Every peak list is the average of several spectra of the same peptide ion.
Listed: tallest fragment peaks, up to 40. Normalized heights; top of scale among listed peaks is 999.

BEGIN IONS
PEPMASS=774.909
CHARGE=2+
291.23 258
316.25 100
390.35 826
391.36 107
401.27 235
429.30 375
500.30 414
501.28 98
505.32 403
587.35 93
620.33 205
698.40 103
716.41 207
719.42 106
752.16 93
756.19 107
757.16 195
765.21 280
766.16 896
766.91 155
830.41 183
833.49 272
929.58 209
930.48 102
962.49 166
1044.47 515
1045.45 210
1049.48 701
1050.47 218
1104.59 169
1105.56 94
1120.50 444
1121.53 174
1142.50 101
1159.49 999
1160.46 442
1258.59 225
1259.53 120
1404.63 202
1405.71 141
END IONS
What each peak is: 291.23 y1; 316.25 b2; 390.35 y2; 391.36 y2 M+1; 401.27 a3; 429.30 b3; 500.30 b4; 501.28 b4 M+1; 505.32 y3; 587.35 b5; 620.33 y4; 698.40 b6-H2O; 716.41 b6; 719.42 y5; 766.16 precursor-H2O^2+; 830.41 b7; 833.49 y6; 929.58 b8; 930.48 b8 M+1; 962.49 y7; 1044.47 b9; 1045.45 b9 M+1; 1049.48 y8; 1050.47 y8 M+1; 1120.50 y9; 1121.53 y9 M+1; 1142.50 b10-NH3; 1159.49 b10; 1160.46 b10 M+1; 1258.59 b11; 1259.53 b11 M+1
Interpretation: (itraq4)-GNLASENVDDVK(itraq4) (0.99)
Modified residues: an iTRAQ 4-plex tag on the N-terminus and an iTRAQ 4-plex tag on K12
Elemental formula: C59[13C]6H109N17[15N]2O24
Protein: Endoplasmin homolog (HSP90-7, Q9STX5)
Organism: Arabidopsis thaliana
Stretches of unproven order: G1-N2

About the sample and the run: The biological material was derived from Arabidopsis thaliana. Fragmentation was carried out by CID. Fragment masses are of low resolution, good to about 0.5 m/z.